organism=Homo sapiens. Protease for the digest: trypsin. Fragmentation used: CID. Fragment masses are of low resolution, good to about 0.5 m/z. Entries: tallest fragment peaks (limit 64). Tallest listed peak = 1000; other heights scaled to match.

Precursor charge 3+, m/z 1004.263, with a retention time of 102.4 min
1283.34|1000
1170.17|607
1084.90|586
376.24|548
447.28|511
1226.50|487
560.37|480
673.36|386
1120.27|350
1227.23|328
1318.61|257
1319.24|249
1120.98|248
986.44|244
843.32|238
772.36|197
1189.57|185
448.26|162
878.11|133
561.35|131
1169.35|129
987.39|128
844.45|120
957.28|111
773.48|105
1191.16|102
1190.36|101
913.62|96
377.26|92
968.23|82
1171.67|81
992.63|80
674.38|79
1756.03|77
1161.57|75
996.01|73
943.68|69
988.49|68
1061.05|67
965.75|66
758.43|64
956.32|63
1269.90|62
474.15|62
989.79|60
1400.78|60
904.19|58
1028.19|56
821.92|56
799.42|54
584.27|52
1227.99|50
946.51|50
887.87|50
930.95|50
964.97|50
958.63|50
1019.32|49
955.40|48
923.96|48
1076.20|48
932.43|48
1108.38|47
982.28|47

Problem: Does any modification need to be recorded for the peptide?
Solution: The answer is yes: a TMT 6/10/11-plex tag on the N-terminus and a TMT 6/10/11-plex tag on K24.

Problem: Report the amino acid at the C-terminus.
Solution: K = lysine.

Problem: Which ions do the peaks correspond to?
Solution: 1084.90: b18^2 | 376.24: y1 | 447.28: y2 | 1226.50: b21^2 | 560.37: y3 | 673.36: y4 | 1120.27: b19^2 | 772.36: y5 | 1189.57: b9 | 448.26: y2 M+1 | 878.11: b14^2 | 561.35: y3 M+1 | 773.48: y5 M+1 | 913.62: b15^2 | 377.26: y1 M+1 | 1171.67: b9-H2O | 674.38: y4 M+1 | 1161.57: a9 | 1028.19: b17^2 | 821.92: b13^2 | 799.42: b6 | 584.27: b4 | 946.51: b7

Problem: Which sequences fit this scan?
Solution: (+229.16)-AGLITNFNEPINQIATQIAVLIAK(+229.16) (very high)